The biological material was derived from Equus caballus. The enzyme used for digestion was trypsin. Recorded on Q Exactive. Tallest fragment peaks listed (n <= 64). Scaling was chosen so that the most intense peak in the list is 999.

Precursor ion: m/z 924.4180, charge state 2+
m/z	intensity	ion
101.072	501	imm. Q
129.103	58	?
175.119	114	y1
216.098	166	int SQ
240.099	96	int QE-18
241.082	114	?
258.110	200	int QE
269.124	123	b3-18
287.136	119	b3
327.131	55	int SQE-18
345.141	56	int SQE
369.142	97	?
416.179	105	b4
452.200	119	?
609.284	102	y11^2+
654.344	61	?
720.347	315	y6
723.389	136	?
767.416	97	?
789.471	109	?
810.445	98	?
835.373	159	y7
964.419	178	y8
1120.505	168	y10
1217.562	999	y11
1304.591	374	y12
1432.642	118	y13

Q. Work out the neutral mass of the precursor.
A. The neutral mass is 1846.821 Da, from (m/z − 1.00728) × 2.

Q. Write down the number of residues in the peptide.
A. Peptide length = 17 residues.

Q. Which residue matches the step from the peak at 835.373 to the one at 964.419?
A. For a gap of 129.046, the match is glutamate (E), with residue mass 129.043.

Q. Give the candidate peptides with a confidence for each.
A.
  ASQEQSPGVEDANC[Carbamidomethyl]VTR: 99%